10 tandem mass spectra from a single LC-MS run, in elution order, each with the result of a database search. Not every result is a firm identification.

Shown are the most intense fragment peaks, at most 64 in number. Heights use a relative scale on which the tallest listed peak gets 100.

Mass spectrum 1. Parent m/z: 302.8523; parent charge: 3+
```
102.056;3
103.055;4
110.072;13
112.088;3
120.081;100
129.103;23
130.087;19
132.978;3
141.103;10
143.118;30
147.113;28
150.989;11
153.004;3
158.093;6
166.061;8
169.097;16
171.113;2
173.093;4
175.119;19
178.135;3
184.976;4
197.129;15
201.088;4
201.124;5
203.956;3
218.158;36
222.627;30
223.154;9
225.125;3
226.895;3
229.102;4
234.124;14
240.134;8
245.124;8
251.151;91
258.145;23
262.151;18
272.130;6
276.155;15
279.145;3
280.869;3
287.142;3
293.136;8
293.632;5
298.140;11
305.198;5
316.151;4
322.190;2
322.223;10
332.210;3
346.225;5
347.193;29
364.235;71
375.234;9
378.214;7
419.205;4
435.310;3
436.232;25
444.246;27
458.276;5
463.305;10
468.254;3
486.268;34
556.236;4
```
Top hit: LHLVPAEK (0.99)
Molecular formula: C42H71N11O11; Precursor mass error: +1.8 ppm; Matched intensity: 51%; Backbone bonds with an ion: 6 of 7
Marked peaks:
102.06: immonium E
110.07: immonium H
129.10: y1-H2O
130.09: y1-NH3
141.10: internal PA-CO
147.11: y1
169.10: internal PA
173.09: internal AE-CO
197.13: internal VP
201.09: internal AE
222.63: y4^2
223.15: a2
251.15: b2
258.15: y2-H2O
276.16: y2
298.14: internal PAE
346.23: b3-H2O
347.19: y3
364.24: b3
435.31: a4
444.25: y4
463.31: b4

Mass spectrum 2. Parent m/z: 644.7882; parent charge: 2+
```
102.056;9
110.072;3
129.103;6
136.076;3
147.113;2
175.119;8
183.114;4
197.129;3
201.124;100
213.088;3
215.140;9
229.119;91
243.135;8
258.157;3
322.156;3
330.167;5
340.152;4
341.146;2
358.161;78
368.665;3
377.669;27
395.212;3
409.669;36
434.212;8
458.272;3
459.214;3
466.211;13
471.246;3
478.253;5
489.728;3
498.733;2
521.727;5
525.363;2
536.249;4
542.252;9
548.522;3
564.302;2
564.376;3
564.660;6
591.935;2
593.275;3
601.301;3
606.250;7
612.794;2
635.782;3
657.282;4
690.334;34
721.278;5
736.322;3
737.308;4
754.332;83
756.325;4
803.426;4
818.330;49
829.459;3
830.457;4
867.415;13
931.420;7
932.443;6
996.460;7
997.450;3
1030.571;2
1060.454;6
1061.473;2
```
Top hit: DLELPDM[Oxidation]HM[Oxidation]R (0.99)
Molecular formula: C52H85N15O19S2; Precursor mass error: +2.4 ppm; Matched intensity: 81%; Backbone bonds with an ion: 8 of 9
Marked peaks:
102.06: immonium E
110.07: immonium H
175.12: y1
201.12: a2
213.09: internal PD
215.14: internal LE-CO
229.12: b2
243.14: internal LE
258.16: y2-CH4SO
322.16: y2
330.17: a3
340.15: b3-H2O
358.16: b3
377.67: y6-CH4SO^2
409.67: y6^2
434.21: y7-CH4SO^2
459.21: y3
466.21: y7^2
471.25: b4
521.73: y8-H2O^2
542.25: y4-CH4SO
606.25: y4
635.78: precursor-H2O^2
657.28: y5-CH4SO
721.28: y5
754.33: y6-CH4SO
818.33: y6
867.42: y7-CH4SO
931.42: y7
996.46: y8-CH4SO
1060.45: y8

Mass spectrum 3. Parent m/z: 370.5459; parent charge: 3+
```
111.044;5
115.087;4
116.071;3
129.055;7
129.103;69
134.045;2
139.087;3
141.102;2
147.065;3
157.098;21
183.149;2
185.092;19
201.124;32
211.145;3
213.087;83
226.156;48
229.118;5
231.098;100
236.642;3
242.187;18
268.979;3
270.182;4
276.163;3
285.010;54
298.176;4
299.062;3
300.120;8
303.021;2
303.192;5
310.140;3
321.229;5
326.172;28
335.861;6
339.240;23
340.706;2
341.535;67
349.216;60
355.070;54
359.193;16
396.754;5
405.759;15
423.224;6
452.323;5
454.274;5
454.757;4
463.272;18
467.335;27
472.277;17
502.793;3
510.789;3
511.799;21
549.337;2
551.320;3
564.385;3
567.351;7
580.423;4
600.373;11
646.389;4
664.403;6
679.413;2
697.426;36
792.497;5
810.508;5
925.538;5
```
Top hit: SPLLQEPTPK (0.75)
Marked peaks:
129.10: y1-H2O
157.10: a2
185.09: b2
226.16: y2-H2O
270.18: a3
298.18: b3
341.54: y9^3
454.76: y8-NH3^2
463.27: y8^2
502.79: y9-H2O^2
511.80: y9^2
925.54: y8

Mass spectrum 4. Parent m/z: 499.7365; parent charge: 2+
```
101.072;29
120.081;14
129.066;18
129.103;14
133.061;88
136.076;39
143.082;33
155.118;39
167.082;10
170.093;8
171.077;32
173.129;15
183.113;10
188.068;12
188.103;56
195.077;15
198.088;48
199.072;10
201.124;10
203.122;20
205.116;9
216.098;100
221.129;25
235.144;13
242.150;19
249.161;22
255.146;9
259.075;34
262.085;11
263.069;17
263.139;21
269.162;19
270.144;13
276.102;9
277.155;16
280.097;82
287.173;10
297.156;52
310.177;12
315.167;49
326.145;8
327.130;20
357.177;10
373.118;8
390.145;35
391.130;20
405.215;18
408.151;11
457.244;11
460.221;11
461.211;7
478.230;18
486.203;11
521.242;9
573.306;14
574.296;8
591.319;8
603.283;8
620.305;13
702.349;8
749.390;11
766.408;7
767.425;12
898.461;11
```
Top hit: not identified

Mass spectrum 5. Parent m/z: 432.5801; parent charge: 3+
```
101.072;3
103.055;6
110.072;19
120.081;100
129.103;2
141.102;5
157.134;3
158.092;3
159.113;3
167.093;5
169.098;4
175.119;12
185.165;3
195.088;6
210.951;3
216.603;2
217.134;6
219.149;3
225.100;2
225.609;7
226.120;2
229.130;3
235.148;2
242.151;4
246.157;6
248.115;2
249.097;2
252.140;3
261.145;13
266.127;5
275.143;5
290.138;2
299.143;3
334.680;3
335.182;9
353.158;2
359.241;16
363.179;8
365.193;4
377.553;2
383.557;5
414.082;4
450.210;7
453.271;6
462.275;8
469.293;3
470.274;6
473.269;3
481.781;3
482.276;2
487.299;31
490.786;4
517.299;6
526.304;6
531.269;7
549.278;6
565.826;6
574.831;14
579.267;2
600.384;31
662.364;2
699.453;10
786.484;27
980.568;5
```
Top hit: FPAGHSVIQLAR (0.99)
Molecular formula: C59H94N18O15; Precursor mass error: +3.0 ppm; Matched intensity: 80%; Backbone bonds with an ion: 11 of 11
Marked peaks:
101.07: immonium Q
110.07: immonium H
120.08: immonium F
141.10: internal PA-CO
158.09: y1-NH3
167.09: internal GH-CO
169.10: internal PA
175.12: y1
195.09: internal GH
217.13: a2
225.10: internal HS
226.12: internal PAG
229.13: y2-NH3
242.15: internal IQ
246.16: y2
266.13: internal AGH
290.14: b6-H2O^2
299.14: b6^2
353.16: internal AGHS
359.24: y3
363.18: internal PAGH
383.56: y11^3
450.21: internal PAGHS
453.27: y8-H2O^2
462.28: y8^2
470.27: y4-NH3
481.78: y9-H2O^2
482.28: y9-NH3^2
487.30: y4
490.79: y9^2
517.30: y10-H2O^2
526.30: y10^2
549.28: internal PAGHSV
565.83: y11-H2O^2
574.83: y11^2
579.27: b6-H2O
600.38: y5
699.45: y6
786.48: y7
980.57: y9

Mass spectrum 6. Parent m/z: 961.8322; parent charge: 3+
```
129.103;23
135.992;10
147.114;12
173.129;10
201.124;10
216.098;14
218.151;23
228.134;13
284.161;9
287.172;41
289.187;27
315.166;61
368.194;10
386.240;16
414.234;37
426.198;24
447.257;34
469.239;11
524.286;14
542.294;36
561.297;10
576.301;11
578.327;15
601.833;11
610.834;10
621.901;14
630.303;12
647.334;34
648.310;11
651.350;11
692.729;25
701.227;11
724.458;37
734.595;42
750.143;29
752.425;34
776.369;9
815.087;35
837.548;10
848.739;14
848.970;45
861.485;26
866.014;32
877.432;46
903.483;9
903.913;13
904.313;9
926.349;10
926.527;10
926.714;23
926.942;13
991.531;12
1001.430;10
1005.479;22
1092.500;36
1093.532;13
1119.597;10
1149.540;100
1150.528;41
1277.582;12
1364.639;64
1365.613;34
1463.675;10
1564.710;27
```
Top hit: GTGVVQPLPAAQTVTVSQGSQTEAESAAAK (0.99)
Molecular formula: C121H203N35O46; Precursor mass error: +4.4 ppm; Matched intensity: 56%; Backbone bonds with an ion: 20 of 29
Marked peaks:
129.10: y1-H2O
147.11: y1
201.12: y2-NH3
216.10: b3
218.15: y2
228.13: internal VQ
287.17: a4
289.19: y3
315.17: b4
368.19: internal PAAQ
386.24: a5
414.23: b5
447.26: y5
469.24: internal PAAQT
524.29: b6-H2O
542.29: b6
576.30: y6
578.33: internal PLPAAQ
630.30: y7-NH3
647.33: y7
752.43: b8
776.37: y8
877.43: y9
903.48: b10-NH3
1005.48: y10
1092.50: y11
1119.60: b12
1149.54: y12
1277.58: y13
1364.64: y14
1463.68: y15

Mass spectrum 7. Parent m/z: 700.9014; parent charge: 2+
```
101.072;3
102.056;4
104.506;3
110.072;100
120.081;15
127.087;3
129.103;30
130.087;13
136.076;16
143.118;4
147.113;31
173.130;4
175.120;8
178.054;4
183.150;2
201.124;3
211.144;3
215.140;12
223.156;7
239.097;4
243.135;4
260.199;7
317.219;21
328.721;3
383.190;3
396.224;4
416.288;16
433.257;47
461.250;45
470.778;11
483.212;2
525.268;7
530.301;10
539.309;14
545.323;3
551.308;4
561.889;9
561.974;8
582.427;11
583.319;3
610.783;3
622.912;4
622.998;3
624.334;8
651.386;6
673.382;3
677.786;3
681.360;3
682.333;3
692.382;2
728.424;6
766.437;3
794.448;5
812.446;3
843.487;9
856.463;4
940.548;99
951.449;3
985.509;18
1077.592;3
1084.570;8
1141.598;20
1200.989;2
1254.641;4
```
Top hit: [Gln->pyro-Glu]-QVIHPGLQEVGLK (0.99)
Molecular formula: C64H105N17O18; Precursor mass error: +4.2 ppm; Matched intensity: 75%; Backbone bonds with an ion: 9 of 12
Marked peaks:
101.07: immonium Q
102.06: immonium E
110.07: immonium H
129.10: y1-H2O
130.09: y1-NH3
147.11: y1
260.20: y2
317.22: y3
396.22: internal PGLQ
416.29: y4
433.26: a4
461.25: b4
470.78: y9^2
525.27: internal PGLQE
530.30: y10-H2O^2
539.31: y10^2
545.32: y5
624.33: internal PGLQEV
673.38: y6
692.38: precursor-NH3^2
843.49: y8
856.46: b8
940.55: y9
985.51: b9
1077.59: y10
1084.57: b10
1141.60: b11

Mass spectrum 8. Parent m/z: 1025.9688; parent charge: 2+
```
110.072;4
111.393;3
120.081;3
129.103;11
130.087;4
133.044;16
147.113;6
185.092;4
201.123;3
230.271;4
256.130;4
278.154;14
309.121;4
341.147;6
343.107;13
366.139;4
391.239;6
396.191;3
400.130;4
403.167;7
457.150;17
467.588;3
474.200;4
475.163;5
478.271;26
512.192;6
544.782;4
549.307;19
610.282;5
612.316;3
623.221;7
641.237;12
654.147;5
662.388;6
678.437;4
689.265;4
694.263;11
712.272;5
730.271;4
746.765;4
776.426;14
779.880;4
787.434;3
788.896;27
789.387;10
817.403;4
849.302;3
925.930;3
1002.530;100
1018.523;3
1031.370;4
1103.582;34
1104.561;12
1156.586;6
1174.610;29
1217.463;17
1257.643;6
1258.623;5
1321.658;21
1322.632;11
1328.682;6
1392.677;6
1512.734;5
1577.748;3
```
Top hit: EAC[Carbamidomethyl]GGPSAM[Oxidation]ATPENLASLMK (0.99)
Molecular formula: C83H139N23O31S3; Precursor mass error: +3.0 ppm; Matched intensity: 73%; Backbone bonds with an ion: 15 of 19
Marked peaks:
129.10: y1-H2O
130.09: y1-NH3
133.04: immonium C(cam)
147.11: y1
185.09: internal PS
201.12: internal SL
256.13: internal PSA
278.15: y2
341.15: internal PEN
343.11: b3-H2O
391.24: y3
400.13: b4-H2O
403.17: internal PSAM[Oxidation]
457.15: b5-H2O
474.20: internal PSAM[Oxidation]A
475.16: b5
478.27: y4
549.31: y5
641.24: b7-H2O
662.39: y6
712.27: b8-H2O
730.27: b8
776.43: y7
779.88: y15-H2O^2
788.90: y15^2
817.40: y16^2
925.93: y18^2
1002.53: y9
1103.58: y10
1156.59: y11-H2O
1174.61: y11
1321.66: y12
1328.68: y13-CH4SO
1392.68: y13

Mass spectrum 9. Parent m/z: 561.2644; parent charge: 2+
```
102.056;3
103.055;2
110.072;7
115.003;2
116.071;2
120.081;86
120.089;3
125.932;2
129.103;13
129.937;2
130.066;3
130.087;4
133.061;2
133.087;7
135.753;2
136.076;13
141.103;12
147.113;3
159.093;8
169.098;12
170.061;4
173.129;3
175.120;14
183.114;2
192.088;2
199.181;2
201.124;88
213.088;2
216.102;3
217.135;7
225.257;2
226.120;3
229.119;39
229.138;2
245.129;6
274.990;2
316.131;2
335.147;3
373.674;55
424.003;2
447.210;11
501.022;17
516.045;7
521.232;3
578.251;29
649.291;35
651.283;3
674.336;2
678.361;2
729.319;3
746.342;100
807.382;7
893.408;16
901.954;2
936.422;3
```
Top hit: DIFPAGWC[Carbamidomethyl]R (0.99)
Molecular formula: C51H72N14O13S; Precursor mass error: +1.6 ppm; Matched intensity: 79%; Backbone bonds with an ion: 7 of 8
Marked peaks:
120.08: immonium F
141.10: internal PA-CO
159.09: immonium W
169.10: internal PA
175.12: y1
201.12: a2
217.14: internal FP-CO
226.12: internal PAG
229.12: b2
245.13: internal FP
335.15: y2
373.67: y6^2
447.21: y7^2
521.23: y3
578.25: y4
649.29: y5
729.32: y6-NH3
746.34: y6
893.41: y7

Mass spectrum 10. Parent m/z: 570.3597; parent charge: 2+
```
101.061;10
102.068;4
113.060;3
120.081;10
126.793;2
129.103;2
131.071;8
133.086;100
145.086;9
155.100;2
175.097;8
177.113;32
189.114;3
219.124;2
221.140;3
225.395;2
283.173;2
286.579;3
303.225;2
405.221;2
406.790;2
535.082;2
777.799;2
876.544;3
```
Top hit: none found

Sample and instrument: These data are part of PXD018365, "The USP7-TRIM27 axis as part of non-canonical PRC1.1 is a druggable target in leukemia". Taxon: Homo sapiens. The study examines how the deubiquitinase USP7 and TRIM27 contribute to the non-canonical PRC1.1 Polycomb complex in leukemia cells. GFP-tagged Polycomb subunits or USP7 were pulled down from K562 nuclear extracts, and interactors were quantified label-free. Pull-downs compared USP7 inhibitor (P22077) treatment with DMSO vehicle. GFP-Trap pull-downs from K562 nuclear extracts; short NuPAGE run, single-slice in-gel trypsin digestion; nano-LC C18 (50 cm) 90 min gradient on Q Exactive Plus, data-dependent top-10 HCD; MaxQuant LFQ/iBAQ. The sample: strain: K562; genotype: expressing GFP-RING1B; treatment: vehicle (DMSO); extract: GFP-Trap pull-down. The protein sample was treated with trypsin for digestion. Dissociation method: HCD.